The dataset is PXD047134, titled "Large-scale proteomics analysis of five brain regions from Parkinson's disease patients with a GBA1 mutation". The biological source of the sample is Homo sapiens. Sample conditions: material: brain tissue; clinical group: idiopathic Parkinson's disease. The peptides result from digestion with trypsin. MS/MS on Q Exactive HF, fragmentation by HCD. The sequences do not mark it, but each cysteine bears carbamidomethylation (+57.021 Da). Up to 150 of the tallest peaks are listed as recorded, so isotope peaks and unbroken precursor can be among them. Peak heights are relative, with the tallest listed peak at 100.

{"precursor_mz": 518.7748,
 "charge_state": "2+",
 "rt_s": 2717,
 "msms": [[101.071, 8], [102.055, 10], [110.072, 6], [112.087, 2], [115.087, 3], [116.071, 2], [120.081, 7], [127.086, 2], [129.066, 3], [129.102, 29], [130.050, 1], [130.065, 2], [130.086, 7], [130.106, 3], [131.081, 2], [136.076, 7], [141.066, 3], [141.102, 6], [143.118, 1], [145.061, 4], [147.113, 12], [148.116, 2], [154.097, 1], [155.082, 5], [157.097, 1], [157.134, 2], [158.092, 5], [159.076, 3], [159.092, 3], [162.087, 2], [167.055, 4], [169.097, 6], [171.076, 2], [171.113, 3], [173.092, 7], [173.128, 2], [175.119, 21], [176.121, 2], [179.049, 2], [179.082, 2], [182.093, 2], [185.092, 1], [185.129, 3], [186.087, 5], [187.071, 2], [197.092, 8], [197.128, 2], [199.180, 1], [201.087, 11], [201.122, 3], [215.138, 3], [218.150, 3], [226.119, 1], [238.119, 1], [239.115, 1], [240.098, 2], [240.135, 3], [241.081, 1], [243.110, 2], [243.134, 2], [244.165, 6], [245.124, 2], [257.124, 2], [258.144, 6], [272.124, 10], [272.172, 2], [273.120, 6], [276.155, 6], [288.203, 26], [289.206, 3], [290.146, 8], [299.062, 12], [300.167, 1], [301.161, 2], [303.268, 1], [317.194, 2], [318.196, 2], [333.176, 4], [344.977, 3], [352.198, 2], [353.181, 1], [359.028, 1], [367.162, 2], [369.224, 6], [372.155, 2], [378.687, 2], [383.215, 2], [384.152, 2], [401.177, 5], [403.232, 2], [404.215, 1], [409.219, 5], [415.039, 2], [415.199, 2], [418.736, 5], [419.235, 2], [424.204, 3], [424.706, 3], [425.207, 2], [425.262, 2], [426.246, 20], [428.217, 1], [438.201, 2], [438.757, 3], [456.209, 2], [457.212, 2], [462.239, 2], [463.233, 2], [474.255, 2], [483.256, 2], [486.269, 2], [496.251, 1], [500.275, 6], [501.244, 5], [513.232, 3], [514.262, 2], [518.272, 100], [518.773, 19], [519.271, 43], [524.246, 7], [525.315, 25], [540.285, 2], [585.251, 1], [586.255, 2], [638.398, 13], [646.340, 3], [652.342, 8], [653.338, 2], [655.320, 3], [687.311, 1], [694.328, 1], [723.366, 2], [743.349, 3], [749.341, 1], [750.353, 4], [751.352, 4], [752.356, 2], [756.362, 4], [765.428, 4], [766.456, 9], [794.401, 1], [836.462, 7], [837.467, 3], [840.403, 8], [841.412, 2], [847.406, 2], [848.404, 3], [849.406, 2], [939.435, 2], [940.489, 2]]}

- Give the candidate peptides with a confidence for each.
  AEALKDFSR (firm)

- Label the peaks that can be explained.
  175.12 = y1 | 518.77 = parent^2+ | 201.09 = b2 | 272.12 = b3 | 102.06 = E immonium | 652.34 = y5 | 173.09 = a2 | 836.46 = y7 | 524.25 = y4 | 120.08 = F immonium | 418.74 = y7^2+ | 409.22 = y3 | 158.09 = y1-17 | 765.43 = y6 | 837.47 = y7 isotope | 483.26 = y8^2+ | 176.12 = y1 isotope | 474.26 = y8-18^2+ | 419.24 = y7^2+ isotope | 112.09 = R-17 immonium | 245.12 = y2-17 | 383.22 = y6^2+

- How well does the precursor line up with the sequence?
  Error in ppm: +0.1 (calculated m/z 518.7747).

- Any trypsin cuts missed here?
  Yes, 1; the enzyme did not cut after K5.

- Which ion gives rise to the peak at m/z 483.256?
  The ion observed at m/z 483.256 is y8^2+. It represents the last 8 residues (EALKDFSR), charge 2+.